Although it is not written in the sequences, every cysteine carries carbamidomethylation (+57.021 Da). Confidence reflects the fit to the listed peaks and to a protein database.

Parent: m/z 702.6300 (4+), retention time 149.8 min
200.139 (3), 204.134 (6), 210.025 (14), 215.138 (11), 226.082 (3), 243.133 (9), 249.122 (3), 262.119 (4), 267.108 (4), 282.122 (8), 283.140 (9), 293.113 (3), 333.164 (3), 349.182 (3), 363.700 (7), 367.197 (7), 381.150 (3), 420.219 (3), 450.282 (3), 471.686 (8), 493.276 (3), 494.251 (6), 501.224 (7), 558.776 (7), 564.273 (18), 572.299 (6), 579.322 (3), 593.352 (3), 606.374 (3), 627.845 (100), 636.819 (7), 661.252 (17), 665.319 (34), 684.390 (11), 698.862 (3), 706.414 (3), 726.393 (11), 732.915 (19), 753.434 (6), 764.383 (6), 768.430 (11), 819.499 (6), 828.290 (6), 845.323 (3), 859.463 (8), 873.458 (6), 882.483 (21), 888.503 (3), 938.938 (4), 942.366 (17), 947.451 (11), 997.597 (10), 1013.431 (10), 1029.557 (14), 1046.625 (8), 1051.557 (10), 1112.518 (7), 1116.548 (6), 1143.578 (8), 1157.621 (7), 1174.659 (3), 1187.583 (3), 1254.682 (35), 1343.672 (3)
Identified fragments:
* 204.134 = y2
* 367.197 = y3
* 859.463 = y7
* 1157.621 = y10
* 579.322 = y10++
* 1254.682 = y11
* 627.845 = y11++
* 684.390 = y12++
* 732.915 = y13++
* 768.430 = y14++
* 606.374 = b6
* 753.434 = b7
* 882.483 = b8
* 1029.557 = b9
* 1143.578 = b10
* 572.299 = b10++
* 636.819 = b11++
* 1343.672 = b12
* 215.138 = int EL-CO
* 243.133 = int EL
* 262.119 = int FN
* 267.108 = int HE
* 283.140 = int PGQ
* 450.282 = int VPRP
* 493.276 = int IHEL
* 726.393 = int PRPVFE
Rank 1: GVPRPVFEFNEAPLPGQIHELLYGK, 0.99
PTMs: none
Theoretical neutral mass: 2806.4806 Da
Backbone bonds with an ion: 13 of 24
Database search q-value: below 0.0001

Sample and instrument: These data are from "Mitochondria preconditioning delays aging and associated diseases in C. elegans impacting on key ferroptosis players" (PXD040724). The sample analysed here came from Caenorhabditis elegans. The sample: material: whole worms; extract: tryptic digest of worm lysate. The protease used was trypsin. Instrument for these spectra: Q Exactive.